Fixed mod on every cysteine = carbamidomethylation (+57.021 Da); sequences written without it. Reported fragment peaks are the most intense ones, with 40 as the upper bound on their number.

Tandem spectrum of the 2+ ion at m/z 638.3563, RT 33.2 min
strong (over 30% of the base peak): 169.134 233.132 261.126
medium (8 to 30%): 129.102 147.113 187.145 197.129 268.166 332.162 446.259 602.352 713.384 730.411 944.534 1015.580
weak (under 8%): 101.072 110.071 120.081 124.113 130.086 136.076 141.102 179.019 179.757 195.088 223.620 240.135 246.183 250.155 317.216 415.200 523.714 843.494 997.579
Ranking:
* M(ox)LATLQGVEAVK | almost certain
Chemical formula: C55H98N14O18S; Precursor error: +6.0 ppm; Intensity explained: 76%; Protein match: ATP-dependent 6-phosphofructokinase (SMACR_01314, A0A8S8ZWE2); Protein positions: 361-372; Observed mass: 1274.698 Da; Residues the ladder does not order: M1-L2, G7-V8
Peak annotations: 233.132 -> a2, 261.126 -> b2, 1015.580 -> y10, 944.534 -> y9, 332.162 -> b3, 197.129 -> b2-CH4SO, 602.352 -> y6, 147.113 -> y1, 129.102 -> y1-H2O, 268.166 -> b3-CH4SO, 446.259 -> y4, 713.384 -> y7-NH3, 730.411 -> y7, 843.494 -> y8, 415.200 -> b4-H2O, 317.216 -> y3, 997.579 -> y10-H2O, 130.086 -> y1-NH3, 101.072 -> immonium Q, 246.183 -> y2

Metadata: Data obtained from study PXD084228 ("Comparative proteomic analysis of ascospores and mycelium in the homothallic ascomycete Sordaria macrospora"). This sample is of Sordaria macrospora origin. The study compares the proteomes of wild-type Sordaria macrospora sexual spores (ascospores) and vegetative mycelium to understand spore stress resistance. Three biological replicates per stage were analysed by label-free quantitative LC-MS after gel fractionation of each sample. Sample details: genotype: wild type; medium: SWG medium. The enzyme used for digestion was trypsin. The peptide ions were fragmented by HCD; the mass spectrometer was Q Exactive HF.